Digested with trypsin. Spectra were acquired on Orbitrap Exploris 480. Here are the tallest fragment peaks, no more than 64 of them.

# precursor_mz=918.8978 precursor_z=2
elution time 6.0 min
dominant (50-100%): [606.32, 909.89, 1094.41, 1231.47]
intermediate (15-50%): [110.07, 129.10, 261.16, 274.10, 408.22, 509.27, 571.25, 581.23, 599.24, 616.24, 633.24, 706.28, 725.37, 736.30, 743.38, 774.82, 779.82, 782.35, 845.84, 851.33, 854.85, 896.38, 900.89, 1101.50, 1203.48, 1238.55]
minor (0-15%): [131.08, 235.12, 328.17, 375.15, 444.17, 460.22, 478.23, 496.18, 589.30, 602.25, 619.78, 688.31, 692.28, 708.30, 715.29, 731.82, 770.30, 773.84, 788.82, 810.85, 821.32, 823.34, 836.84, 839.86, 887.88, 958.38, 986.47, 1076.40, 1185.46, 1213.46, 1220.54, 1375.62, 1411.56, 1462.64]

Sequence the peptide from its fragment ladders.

With a charge of 2+, the precursor at m/z 918.8978 amounts to 1835.781 Da as a neutral molecule.

Stepping through the y ions from the C-terminus, beginning from water plus a proton (19.018):
y2 261.16: +242.14 = possibly E + L/I, or K + N
y3 408.22: +147.06 = F
y4 509.27: +101.05 = T
y5 606.32: +97.05 = P
y6 743.38: +137.06 = H
y8 986.47: +243.09 = possibly D + Q, or E + N, or G + W
y9 1101.50: +115.03 = D
y10 1238.55: +137.05 = H
y11 1375.62: +137.07 = H
y12 1462.64: +87.02 = S
Difference between MH+ and the last y ion: 374.15 = a gap that this step does not resolve

b ladder, read from the N-terminal end, beginning with a proton (1.007):
b2 274.10: +273.09 = possibly S + W
b3 375.15: +101.05 = T
b5 599.24: +224.09 = possibly H + S
b6 736.30: +137.06 = H
b7 851.33: +115.03 = D
b9 1094.41: +243.08 = possibly D + Q, or E + N
b10 1231.47: +137.06 = H

Partial sequence: [gap 273.09]TSHHD[gap 243.08]HPTF[gap 242.14].

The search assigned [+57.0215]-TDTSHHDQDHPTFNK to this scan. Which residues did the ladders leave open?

273.09 = [+57.0215]-TD (calculated 273.096)
243.08 = QD (calculated 243.086)
242.14 = NK (calculated 242.138)
Whole peptide: calculated 1835.782 Da, measured 1835.781.

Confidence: 85%
Annotation: 110.07 = H immonium | 129.10 = y1-H2O | 131.08 = a1 | 235.12 = internal HP | 261.16 = y2 | 274.10 = b2 | 375.15 = b3 | 408.22 = y3 | 444.17 = b4-H2O | 460.22 = internal PTFN | 496.18 = internal HDQD | 509.27 = y4 | 571.25 = a5 | 581.23 = b5-H2O | 589.30 = y5-NH3 | 599.24 = b5 | 606.32 = y5 | 616.24 = b10++ | 619.78 = y10++ | 688.31 = y11++ | 706.28 = b12-H2O++ | 708.30 = a6 | 715.29 = b12++ | 725.37 = y6-H2O | 731.82 = y12++ | 736.30 = b6 | 743.38 = y6 | 773.84 = y13-NH3++ | 779.82 = b13-H2O++ | 782.35 = y13++ | 788.82 = b13++ | 836.84 = b14-H2O++ | 839.86 = y14++ | 845.84 = b14++ | 851.33 = b7 | 909.89 = precursor-H2O++ | 986.47 = y8 | 1076.40 = b9-H2O | 1094.41 = b9 | 1101.50 = y9 | 1203.48 = a10 | 1213.46 = b10-H2O | 1220.54 = y10-H2O | 1231.47 = b10 | 1238.55 = y10 | 1375.62 = y11 | 1411.56 = b12-H2O | 1462.64 = y12